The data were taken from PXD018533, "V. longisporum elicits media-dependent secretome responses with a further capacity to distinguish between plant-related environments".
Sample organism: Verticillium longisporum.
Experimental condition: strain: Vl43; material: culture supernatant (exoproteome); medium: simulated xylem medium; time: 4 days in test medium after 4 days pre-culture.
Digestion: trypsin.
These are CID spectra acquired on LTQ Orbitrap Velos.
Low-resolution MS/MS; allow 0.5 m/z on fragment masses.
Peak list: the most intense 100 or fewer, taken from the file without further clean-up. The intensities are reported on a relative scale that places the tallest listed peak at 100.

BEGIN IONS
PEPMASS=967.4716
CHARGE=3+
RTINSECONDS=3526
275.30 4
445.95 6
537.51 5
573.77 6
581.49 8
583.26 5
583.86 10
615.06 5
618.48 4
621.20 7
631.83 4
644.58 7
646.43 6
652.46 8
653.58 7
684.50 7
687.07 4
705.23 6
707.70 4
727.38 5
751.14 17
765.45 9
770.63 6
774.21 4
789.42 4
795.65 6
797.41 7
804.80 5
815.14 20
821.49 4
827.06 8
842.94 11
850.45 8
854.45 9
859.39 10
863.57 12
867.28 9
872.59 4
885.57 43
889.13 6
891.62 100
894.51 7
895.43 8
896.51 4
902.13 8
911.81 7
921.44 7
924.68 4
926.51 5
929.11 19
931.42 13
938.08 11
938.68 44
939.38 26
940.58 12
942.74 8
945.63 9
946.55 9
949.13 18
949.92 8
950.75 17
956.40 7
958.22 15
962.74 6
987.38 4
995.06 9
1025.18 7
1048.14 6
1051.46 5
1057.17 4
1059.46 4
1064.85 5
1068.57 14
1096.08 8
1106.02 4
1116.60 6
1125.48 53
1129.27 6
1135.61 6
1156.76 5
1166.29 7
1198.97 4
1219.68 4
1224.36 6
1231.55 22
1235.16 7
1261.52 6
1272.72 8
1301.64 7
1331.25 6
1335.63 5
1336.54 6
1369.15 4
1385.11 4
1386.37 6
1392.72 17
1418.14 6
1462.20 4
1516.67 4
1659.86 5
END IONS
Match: [Acetyl]-GEPLNVLM[Oxidation]IGTGEYTTGFVGGGASGSDKK, probability 90%
Elemental formula: C125H198N32O45S; Monoisotopic mass: 2899.3910 Da; Intensity explained: 40%; Bonds covered: 11 of 28; Observed mass: 2899.393 Da; Order taken from the database: G1-E2, P3-L4, N5-V6, G10-T16, G17-V19, G21-A23, S24-D27
Matched peaks: 275.30 is y2, 583.86 is y13²⁺, 621.20 is y6, 652.46 is b6, 765.45 is b7, 789.42 is y9-NH3, 850.45 is y18-H2O²⁺, 859.39 is y18²⁺ or y26³⁺, 863.57 is y10, 885.57 is y27-H2O³⁺, 891.62 is y27³⁺, 894.51 is b8-H2O, 895.43 is b8-NH3, 938.68 is y20²⁺, 995.06 is y21²⁺, 1048.14 is b20²⁺, 1068.57 is y22²⁺, 1096.08 is b22-H2O²⁺, 1125.48 is y23²⁺, 1231.55 is y25²⁺